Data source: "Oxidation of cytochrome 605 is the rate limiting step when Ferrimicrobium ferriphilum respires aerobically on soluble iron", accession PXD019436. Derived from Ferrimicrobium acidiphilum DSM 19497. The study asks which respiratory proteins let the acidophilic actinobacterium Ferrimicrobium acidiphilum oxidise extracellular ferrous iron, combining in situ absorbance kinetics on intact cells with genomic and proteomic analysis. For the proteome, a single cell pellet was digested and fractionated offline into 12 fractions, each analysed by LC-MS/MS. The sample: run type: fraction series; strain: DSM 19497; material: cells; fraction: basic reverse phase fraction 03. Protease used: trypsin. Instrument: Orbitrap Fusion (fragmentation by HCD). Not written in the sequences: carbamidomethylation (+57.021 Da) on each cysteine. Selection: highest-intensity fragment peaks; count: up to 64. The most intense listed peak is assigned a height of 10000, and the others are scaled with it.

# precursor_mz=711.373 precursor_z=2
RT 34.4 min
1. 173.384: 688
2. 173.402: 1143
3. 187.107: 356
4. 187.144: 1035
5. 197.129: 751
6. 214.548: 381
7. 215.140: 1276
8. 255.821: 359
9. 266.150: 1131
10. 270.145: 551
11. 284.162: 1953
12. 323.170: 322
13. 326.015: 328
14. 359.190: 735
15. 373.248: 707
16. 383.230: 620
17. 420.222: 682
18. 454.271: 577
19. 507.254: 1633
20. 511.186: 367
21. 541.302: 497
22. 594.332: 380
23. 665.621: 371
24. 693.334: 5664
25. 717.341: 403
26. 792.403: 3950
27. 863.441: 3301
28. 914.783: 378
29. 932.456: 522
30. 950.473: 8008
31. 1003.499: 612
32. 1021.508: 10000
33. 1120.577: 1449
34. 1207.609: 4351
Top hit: LTSVASAVWSASSR, probability 0.99
Bonds covered: 9 of 13
Residues the ladder does not order: L1-T2, A11-R14
Assignments:
m/z 420.22: y4
m/z 507.25: y5
m/z 693.33: y6
m/z 792.40: y7
m/z 863.44: y8
m/z 950.47: y9
m/z 1021.51: y10
m/z 1120.58: y11
m/z 1207.61: y12
m/z 215.14: b2
m/z 932.46: y9-H2O
m/z 1003.50: y10-H2O
m/z 197.13: b2-H2O
m/z 284.16: b3-H2O
m/z 383.23: b4-H2O
m/z 454.27: b5-H2O
m/z 541.30: b6-H2O
m/z 187.14: a2
m/z 187.11: int(SV)